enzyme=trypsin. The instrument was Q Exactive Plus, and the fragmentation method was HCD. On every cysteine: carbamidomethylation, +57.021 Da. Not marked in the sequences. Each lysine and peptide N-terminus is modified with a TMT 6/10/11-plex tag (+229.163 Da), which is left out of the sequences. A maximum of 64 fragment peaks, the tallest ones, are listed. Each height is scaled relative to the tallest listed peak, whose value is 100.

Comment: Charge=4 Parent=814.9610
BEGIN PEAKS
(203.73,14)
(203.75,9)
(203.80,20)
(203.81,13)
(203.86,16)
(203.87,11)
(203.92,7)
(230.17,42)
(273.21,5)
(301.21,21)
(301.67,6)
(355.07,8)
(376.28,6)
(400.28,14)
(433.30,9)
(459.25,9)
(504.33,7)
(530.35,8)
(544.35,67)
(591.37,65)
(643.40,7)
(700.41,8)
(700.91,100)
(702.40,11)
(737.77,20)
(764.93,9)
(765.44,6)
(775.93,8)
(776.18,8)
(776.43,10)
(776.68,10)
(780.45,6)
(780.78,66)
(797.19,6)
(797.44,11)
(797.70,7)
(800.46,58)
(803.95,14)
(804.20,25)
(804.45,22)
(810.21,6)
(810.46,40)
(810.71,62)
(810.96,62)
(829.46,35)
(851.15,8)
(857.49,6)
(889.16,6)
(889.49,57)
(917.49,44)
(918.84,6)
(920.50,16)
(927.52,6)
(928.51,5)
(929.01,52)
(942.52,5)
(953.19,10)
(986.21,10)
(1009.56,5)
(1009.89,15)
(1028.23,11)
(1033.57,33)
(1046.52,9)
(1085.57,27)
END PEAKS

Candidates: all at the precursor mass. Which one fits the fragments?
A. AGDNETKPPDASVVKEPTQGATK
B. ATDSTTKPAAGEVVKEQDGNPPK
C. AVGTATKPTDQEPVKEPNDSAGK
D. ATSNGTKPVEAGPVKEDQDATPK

C
The b and y ions that match come to 5 for A, 3 for B, 24 for C and 3 for D.

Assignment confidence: very high
Peak annotations:
whole tag	230.17
a1	273.21
b1	301.21
y1	376.28
b2	400.28
y2	433.30
y7 2+	459.25
y3	504.33
ATK internal	530.35
b7 2+	544.35
y4	591.37
b9 2+	643.40
b10 2+	700.91
y9 2+	702.40
b15 3+	737.77
b11 2+	764.93
b16 3+	780.78
y11 2+	800.46
precursor-H2O 4+	810.46
precursor-NH3 4+	810.71
precursor-NH3 4+ isotope	810.96
b12 2+	829.46
b18 3+	851.15
b19 3+	889.49
y7	917.49
y13-NH3 2+	920.50
b14 2+	927.52
y13 2+	929.01
y21 3+	953.19
y22 3+	986.21
y16 2+	1085.57